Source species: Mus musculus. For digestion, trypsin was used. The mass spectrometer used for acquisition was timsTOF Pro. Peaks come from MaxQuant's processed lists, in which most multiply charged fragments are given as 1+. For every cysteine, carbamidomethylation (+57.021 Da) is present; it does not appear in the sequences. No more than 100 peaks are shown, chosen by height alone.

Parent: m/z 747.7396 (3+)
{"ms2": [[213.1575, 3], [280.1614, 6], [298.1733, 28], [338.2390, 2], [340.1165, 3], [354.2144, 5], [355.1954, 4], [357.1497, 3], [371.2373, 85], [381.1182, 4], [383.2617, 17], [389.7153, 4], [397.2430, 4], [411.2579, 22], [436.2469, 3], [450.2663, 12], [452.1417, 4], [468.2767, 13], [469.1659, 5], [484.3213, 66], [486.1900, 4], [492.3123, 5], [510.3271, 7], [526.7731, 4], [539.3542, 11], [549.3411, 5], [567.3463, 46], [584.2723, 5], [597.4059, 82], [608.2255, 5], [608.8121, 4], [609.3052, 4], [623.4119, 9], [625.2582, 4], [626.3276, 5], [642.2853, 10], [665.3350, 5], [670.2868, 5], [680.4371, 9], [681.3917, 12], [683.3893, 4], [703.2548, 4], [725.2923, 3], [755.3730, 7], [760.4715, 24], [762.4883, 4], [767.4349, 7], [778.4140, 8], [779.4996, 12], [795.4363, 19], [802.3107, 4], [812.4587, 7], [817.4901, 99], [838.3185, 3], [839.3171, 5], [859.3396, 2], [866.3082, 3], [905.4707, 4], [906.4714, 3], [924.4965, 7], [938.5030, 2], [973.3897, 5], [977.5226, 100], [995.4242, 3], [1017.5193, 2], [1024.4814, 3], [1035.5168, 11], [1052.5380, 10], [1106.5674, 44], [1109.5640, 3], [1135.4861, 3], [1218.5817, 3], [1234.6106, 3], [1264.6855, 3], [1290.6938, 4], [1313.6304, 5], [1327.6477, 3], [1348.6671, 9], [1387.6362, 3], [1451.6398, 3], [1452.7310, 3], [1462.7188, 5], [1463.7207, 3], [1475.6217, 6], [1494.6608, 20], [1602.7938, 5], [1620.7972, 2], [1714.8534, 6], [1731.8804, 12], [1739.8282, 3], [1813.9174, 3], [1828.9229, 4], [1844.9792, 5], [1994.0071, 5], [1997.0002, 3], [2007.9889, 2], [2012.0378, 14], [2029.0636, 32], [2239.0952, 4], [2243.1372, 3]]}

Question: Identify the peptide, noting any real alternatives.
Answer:
1. IVPSIIGVNNQECGYILPVR, probability 99%

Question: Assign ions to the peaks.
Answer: 371.2373: y3, 484.3213: y4, 597.4059: y5, 760.4715: y6, 817.4901: y7, 977.5226: y8, 1106.5674: y9, 1234.6106: y10, 1348.6671: y11, 1462.7188: y12, 1731.8804: y15, 1844.9792: y16, 2029.0636: y18, 213.1575: b2, 397.2430: b4, 510.3271: b5, 623.4119: b6, 680.4371: b7, 779.4996: b8, 1264.6855: b12, 354.2144: y3-NH3, 608.8121: y10-H2O 2+, 609.3052: y10-NH3 2+, 1714.8534: y15-NH3, 2012.0378: y18-NH3, 492.3123: b5-H2O, 298.1733: internal PSI, 357.1497: internal NNQ, 383.2617: internal IIGV, 411.2579: internal PSII, 468.2767: internal PSIIG, 486.1900: internal NNQE, 567.3463: internal PSIIGV, 1463.7207: y12 isotope

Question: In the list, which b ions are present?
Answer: b2, b4, b5, b6, b7, b8 and b12.